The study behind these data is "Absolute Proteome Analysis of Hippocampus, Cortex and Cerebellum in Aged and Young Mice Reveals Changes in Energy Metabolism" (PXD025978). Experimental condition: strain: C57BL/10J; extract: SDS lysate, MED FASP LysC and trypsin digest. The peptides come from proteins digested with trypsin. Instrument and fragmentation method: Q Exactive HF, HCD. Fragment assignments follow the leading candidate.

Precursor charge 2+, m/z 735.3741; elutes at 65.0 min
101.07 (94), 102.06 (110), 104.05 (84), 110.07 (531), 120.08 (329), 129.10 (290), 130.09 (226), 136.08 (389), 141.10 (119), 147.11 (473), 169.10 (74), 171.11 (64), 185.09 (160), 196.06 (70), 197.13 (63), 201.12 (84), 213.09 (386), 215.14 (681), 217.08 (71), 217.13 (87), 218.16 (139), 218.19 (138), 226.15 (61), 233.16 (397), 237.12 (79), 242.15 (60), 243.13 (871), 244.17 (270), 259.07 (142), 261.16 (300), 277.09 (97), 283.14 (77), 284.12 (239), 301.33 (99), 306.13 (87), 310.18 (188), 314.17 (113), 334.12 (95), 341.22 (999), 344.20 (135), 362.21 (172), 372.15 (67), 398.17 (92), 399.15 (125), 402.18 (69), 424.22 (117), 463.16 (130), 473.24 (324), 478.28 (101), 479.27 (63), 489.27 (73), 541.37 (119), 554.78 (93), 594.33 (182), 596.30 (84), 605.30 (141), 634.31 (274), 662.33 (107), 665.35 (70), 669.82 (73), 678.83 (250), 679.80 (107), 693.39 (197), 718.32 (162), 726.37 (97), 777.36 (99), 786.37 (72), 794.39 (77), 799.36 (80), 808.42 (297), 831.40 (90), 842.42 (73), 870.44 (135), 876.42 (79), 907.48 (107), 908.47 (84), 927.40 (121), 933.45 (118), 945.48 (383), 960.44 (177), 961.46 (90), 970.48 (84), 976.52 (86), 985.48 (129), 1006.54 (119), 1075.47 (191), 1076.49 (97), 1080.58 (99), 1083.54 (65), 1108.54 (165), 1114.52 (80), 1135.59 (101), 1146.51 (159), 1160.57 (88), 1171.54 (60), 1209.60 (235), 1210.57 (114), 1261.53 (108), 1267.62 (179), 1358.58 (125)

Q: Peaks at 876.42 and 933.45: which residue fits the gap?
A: The separation is 57.03, consistent with glycine (G) at residue mass 57.02.

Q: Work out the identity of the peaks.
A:
imm(H): 110.07
y1: 147.11
a2: 233.16
imm(Y): 136.08
y8: 945.48
imm(F): 120.08
y8++: 473.24
b2: 261.16
y7: 808.42
y1-H2O: 129.10
y11++: 678.83
y10: 1209.60
y1-NH3: 130.09
y6: 693.39
y2: 310.18
y5: 594.33
b3: 362.21
y9: 1108.54
y10++: 605.30
b8: 933.45
y3: 424.22
b5: 662.33
b6: 777.36
precursor-H2O++: 726.37
y9++: 554.78
b10: 1160.57
y10-H2O++: 596.30
b7: 876.42
y11-H2O++: 669.82
int(TYH): 402.18

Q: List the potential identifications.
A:
1. IFTYHDVGLNYK | 0.99

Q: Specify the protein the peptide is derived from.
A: Protein NDRG2 (Ndrg2, Q9QYG0), residues 65 to 76 (other genes whose proteins hold it: 1).

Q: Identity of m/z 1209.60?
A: Identity of m/z 1209.60: y10 - the last 10 residues (TYHDVGLNYK), charge 1+.